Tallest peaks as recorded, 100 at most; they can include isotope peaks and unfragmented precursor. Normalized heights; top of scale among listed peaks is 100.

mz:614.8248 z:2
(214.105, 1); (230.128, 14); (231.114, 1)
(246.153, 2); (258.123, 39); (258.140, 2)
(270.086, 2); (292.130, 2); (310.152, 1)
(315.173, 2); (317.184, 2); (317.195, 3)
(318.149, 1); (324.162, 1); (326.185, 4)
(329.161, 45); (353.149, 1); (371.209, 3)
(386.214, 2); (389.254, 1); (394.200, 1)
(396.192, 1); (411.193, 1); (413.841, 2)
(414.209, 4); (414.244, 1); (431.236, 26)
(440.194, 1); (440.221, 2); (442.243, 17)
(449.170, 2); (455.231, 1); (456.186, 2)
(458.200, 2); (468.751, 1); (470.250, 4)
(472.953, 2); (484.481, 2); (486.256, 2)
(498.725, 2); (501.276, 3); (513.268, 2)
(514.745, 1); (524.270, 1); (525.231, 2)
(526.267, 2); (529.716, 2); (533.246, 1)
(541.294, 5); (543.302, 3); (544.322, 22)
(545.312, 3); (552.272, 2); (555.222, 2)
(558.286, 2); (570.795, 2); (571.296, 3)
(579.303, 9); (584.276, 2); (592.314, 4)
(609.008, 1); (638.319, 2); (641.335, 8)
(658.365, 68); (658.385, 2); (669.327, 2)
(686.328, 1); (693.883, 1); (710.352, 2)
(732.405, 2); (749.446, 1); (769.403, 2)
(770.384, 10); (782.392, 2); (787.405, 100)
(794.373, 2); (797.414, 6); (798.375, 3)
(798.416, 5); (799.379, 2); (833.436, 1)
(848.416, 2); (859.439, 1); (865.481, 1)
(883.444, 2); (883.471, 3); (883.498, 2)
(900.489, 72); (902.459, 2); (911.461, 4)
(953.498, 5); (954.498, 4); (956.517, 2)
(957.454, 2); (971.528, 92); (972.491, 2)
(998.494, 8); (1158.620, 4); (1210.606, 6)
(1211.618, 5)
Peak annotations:
787.41 → y7
971.53 → y9
900.49 → y8
658.37 → y6
329.16 → b3
258.12 → b2
431.24 → y4
544.32 → y5
442.24 → b4
230.13 → a2
770.38 → y7-NH3
579.30 → y10^2+
641.34 → y6-NH3
953.50 → y9-H2O
954.50 → y9-H2O isotope
414.21 → y4-NH3
371.21 → int. WAL
571.30 → b5
883.47 → y8-NH3
317.20 → y3
570.80 → y10-NH3^2+
246.15 → y2
769.40 → y7-H2O
394.20 → y7^2+
Putative IDs:
  AWALENLNAAR, 99%
Calculated monoisotopic mass: 1227.6360 Da
Error: -0.8 ppm
Explained intensity: 77%
Bonds covered: 9 of 10
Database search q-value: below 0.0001
Species: Caulobacter vibrioides
Neutral mass: 1227.635 Da
Order not shown by the fragments: A10-R11

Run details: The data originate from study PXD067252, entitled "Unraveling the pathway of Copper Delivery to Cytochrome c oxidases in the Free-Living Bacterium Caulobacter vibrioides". The sample under study is from Caulobacter vibrioides NA1000. Experimental condition: strain: NA1000; material: whole cells. Proteolysis: trypsin. MS/MS acquired on timsTOF Pro.